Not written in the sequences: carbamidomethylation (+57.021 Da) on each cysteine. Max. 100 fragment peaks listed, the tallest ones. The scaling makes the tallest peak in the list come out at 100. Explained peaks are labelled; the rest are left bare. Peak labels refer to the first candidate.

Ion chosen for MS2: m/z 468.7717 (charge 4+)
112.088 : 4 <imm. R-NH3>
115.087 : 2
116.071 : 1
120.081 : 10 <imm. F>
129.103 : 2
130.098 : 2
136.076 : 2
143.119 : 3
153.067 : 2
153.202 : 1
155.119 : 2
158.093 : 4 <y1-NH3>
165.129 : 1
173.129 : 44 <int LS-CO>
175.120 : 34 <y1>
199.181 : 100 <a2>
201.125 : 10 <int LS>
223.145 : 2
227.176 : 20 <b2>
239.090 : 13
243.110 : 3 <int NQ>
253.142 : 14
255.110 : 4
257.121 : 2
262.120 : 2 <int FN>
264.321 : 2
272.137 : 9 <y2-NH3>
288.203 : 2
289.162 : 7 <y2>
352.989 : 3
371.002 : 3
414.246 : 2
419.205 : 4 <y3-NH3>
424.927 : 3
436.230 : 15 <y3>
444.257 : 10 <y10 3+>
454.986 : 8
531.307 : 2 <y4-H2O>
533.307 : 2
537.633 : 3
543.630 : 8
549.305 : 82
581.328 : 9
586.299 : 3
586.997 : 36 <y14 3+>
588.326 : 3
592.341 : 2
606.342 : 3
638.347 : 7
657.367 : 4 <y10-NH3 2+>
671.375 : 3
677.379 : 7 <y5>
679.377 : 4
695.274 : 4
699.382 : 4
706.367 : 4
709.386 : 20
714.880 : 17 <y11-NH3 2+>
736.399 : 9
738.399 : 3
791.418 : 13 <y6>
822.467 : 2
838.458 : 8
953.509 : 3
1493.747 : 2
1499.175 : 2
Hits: {"ILSIDRNLRNQLFNR": 0.99}
Mods: none; Theoretical neutral mass: 1871.0490 Da; Precursor mass error: +4.7 ppm; Explained intensity: 57%; Bond coverage: 8 of 14; From protein: EPM2A-interacting protein 1 (EPM2AIP1, Q7L775); Species: Homo sapiens

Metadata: Taxon: Homo sapiens. enzyme=trypsin. Fragmented using HCD.